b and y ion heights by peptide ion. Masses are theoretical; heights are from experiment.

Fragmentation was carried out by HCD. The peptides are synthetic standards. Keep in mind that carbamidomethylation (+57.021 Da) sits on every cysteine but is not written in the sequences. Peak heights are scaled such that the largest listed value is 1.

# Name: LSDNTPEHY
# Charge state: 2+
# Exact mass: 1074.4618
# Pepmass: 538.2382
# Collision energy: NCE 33
Peak m/z,Intensity,label
182.0812,0.050,y1+
201.1234,0.320,b2+
273.1214,0.020,y4++
316.1503,0.060,b3+
319.1401,0.630,y2+
448.1827,0.070,y3+
531.2409,0.020,b5+
545.2354,0.980,y4+
646.2831,0.250,y5+
760.3260,0.250,y6+
875.3530,0.560,y7+
962.3850,1.000,y8+
$$$$

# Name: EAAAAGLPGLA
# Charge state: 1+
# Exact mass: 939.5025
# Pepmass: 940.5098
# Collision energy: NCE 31
Peak m/z,Intensity,label
201.0870,0.030,b2+
203.1390,0.070,y2+
260.1605,0.050,y3+
272.1241,0.070,b3+
343.1612,0.080,b4+
357.2133,1.000,y4+
414.1983,0.040,b5+
470.2973,0.070,y5+
471.2198,0.320,b6+
584.3038,0.190,b7+
738.3781,0.030,b9+
$$$$

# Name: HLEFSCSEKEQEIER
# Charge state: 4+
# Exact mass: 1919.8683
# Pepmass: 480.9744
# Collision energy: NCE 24
Peak m/z,Intensity,label
175.1190,0.090,y1+
209.1264,0.020,y3++
251.1503,0.110,b2+
304.1616,0.170,y2+
307.6503,0.130,b5++
380.1928,0.240,b3+
383.1912,0.050,y9+++
417.2456,0.210,y3+
436.5347,0.150,y10+++
465.5454,0.030,y11+++
466.2458,0.200,y7++
527.2612,0.460,b4+
530.7671,0.150,y8++
546.2882,0.110,y4+
574.2831,1.000,y9++
614.2933,0.180,b5+
624.2717,0.050,b10++
654.2985,0.480,y10++
674.3468,0.050,y5+
688.3010,0.060,b11++
697.8145,0.070,y11++
752.8223,0.050,b12++
774.3239,0.030,b6+
803.3893,0.070,y6+
$$$$

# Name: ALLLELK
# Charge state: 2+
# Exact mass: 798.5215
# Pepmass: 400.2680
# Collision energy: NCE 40
Peak m/z,Intensity,label
147.1128,0.830,y1+
185.1284,0.470,b2+
260.1969,1.000,y2+
298.2125,0.040,b3+
389.2395,0.310,y3+
502.3235,0.330,y4+
615.4076,0.220,y5+
$$$$

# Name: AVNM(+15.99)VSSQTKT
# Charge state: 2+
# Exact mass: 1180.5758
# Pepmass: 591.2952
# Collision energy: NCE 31
Peak m/z,Intensity,label
120.0655,0.080,y1+
171.1128,0.440,b2+
248.1605,0.310,y2+
285.1557,0.400,b3+
349.2082,0.240,y3+
432.1911,0.350,b4+
477.2667,0.070,y4+
506.2424,0.200,y9++
564.2988,0.300,y5+
651.3308,1.000,y6+
750.3992,0.870,y7+
897.4346,0.320,y8+
1011.4775,0.560,y9+
$$$$

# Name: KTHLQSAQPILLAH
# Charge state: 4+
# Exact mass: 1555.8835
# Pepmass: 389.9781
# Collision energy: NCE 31
Peak m/z,Intensity,label
156.0768,1.000,y1+
227.1139,0.610,y2+
227.1446,0.020,y4++
230.1499,0.010,b2+
304.6794,0.040,b5++
331.1822,0.020,b9+++
332.2130,0.090,y6++
340.1979,0.250,y3+
348.1954,0.120,b6++
367.2088,0.040,b3+
383.7140,0.440,b7++
447.7432,0.570,b8++
453.2820,0.630,y4+
480.2929,0.040,b4+
496.2696,0.050,b9++
566.3661,0.040,y5+
608.3515,0.060,b5+
609.3537,0.020,b11++
663.4188,0.030,y6+
695.3835,0.030,b6+
766.4206,0.170,b7+
894.4792,0.080,b8+
$$$$